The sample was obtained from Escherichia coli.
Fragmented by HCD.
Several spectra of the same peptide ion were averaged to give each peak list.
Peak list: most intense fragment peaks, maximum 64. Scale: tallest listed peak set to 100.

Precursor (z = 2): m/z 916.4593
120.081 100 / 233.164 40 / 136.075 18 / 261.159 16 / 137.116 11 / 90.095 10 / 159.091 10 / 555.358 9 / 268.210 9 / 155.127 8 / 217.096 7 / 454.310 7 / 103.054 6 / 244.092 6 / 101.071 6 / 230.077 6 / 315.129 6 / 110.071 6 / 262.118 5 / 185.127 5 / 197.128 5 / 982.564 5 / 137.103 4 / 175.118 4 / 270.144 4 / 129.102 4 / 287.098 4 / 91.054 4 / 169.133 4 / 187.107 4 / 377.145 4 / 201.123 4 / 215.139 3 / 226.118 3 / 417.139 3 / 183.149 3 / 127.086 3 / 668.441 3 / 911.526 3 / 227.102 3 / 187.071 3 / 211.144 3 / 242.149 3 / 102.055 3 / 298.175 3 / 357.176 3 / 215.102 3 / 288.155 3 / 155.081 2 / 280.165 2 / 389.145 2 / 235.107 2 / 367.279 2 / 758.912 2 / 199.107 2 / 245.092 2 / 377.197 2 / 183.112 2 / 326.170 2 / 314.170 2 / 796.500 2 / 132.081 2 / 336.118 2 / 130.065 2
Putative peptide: FLFNN(deam)GYADQITSVLK(deam) [0.45] or FLFN(deam)NGYADQITSVLK(deam) [0.10] or FLFNNGYADQ(deam)ITSVLK(deam) [0.05]
The doubt is over which residue is modified.
Identified fragments for the leading candidate:
b2	261.159
a2	233.164
internal-AD	187.071
internal-SV	187.107
internal-IT-H2O	197.128
internal-IT	215.139
internal-NN(deam)	230.077
internal-YA	235.107
internal-QI	242.149
internal-DQ	244.092
internal-FN	262.118
internal-TSV-H2O	270.144
internal-NN(deam)G	287.098
internal-TSV	288.155
internal-ADQ	315.129
internal-N(deam)GY	336.118
internal-DQI	357.176
internal-FNN(deam)	377.145
imm(Q)	101.071
imm(F)	120.081
imm(Y)	136.075
internal-DQ M+1	245.092